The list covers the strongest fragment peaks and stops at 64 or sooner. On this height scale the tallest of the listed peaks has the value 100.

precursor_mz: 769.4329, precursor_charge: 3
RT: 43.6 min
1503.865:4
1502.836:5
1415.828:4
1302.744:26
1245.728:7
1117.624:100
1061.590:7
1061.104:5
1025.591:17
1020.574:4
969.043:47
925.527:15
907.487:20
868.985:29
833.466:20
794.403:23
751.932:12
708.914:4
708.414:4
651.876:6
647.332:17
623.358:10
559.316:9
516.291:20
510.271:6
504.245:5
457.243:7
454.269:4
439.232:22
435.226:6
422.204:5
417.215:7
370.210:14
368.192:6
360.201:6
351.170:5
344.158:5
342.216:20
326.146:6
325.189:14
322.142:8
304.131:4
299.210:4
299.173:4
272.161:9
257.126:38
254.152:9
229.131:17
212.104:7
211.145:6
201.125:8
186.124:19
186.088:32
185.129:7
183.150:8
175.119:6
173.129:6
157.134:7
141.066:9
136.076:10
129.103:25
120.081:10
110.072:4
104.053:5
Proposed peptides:
1. GGAALSIAYSIGKPILFMGVGQR (confident, 99%)
PTMs: none
Calculated monoisotopic mass: 2305.2617 Da
Matched intensity: 84%
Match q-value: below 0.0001
From protein: Signal recognition particle receptor FtsY (ftsY, Q6LZE6)
Residues: 331-353
Organism: Methanococcus maripaludis
Order taken from the database: G1-A3, G19-V20, G21-Q22
Peak annotations: 104.053 -> immonium M, 120.081 -> immonium F, 136.076 -> immonium Y, 157.134 -> internal-AL-CO, 173.129 -> internal-LS-CO, 175.119 -> y1, 183.150 -> internal-PI-CO, 185.129 -> internal-AL, 186.088 -> b3, 186.124 -> internal-GK, 201.125 -> internal-LS, 211.145 -> internal-PI, 229.131 -> a4, 254.152 -> internal-ALS-H2O, 257.126 -> b4, 272.161 -> internal-ALS, 299.210 -> internal-IGK, 304.131 -> internal-AYS-H2O, 322.142 -> internal-AYS, 342.216 -> a5, 360.201 -> y3, 370.210 -> b5, 435.226 -> internal-SIAY, 439.232 -> b6-H2O, 457.243 -> b6, 516.291 -> y5, 559.316 -> y10++, 623.358 -> y11++, 647.332 -> y6, 651.876 -> y12++, 708.414 -> y13++, 708.914 -> y13++ 13C, 751.932 -> y14++, 794.403 -> y7, 833.466 -> y15++, 868.985 -> y16++, 907.487 -> y8, 925.527 -> y17++, 969.043 -> y18++, 1020.574 -> y9, 1025.591 -> y19++, 1061.104 -> y20++, 1117.624 -> y10, 1245.728 -> y11, 1302.744 -> y12, 1415.828 -> y13

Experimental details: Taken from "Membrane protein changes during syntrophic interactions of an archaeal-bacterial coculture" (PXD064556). The study's record names Nitratidesulfovibrio vulgaris str. Hildenborough and Methanococcus maripaludis S2. Experimental condition: material: whole cells; medium: CCMA medium, anaerobic, 37 °C; time: stationary phase. Digestion protease: trypsin. MS2 spectra: HCD, acquired on Orbitrap Exploris 480.